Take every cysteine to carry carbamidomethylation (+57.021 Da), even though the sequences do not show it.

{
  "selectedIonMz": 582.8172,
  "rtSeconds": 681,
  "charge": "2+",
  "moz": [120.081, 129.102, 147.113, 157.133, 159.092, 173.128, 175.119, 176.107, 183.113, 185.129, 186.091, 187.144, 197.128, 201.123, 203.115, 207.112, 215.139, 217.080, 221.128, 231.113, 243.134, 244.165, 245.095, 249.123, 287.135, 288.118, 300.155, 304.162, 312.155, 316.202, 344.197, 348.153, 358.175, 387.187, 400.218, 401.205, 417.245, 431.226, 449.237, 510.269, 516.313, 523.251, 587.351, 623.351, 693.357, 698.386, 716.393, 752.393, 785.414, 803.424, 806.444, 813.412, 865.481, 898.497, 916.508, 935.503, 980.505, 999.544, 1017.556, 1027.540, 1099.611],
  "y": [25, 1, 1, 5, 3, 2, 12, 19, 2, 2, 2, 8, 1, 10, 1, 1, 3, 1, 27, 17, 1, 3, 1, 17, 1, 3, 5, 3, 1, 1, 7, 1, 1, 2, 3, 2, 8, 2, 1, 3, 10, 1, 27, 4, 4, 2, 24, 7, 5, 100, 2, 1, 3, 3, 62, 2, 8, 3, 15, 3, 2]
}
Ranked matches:
1. FTISEAVLER (secure)
Modifications: none
Calculated monoisotopic mass: 1163.6186 Da
Mass error: +1.0 ppm
Cleavages seen: 9 of 9
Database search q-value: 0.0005
Measured neutral mass: 1163.620 Da
Order taken from the database: none
Ion assignments:
120.081	immonium F
173.128	int. IS-CO
175.119	y1
183.113	int. IS-H2O
187.144	int. TI-CO
197.128	int. TI-H2O
201.123	int. IS
215.139	int. TI
217.080	int. SE
221.128	a2
231.113	b2-H2O
243.134	int. LE
249.123	b2
287.135	y2-NH3
288.118	int. SEA
300.155	int. EAV
304.162	y2
344.197	b3-H2O
387.187	int. SEAV
400.218	y3-NH3
401.205	int. ISEA
417.245	y3
431.226	b4-H2O
449.237	b4
516.313	y4
587.351	y5
698.386	y6-H2O
716.393	y6
785.414	y7-H2O
803.424	y7
898.497	y8-H2O
916.508	y8
999.544	y9-H2O
1017.556	y9

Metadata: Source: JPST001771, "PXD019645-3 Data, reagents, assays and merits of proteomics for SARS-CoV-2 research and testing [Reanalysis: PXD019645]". Experimental condition: material: cells. Digestion of the proteins employed trypsin. The data come from Orbitrap Fusion Lumos.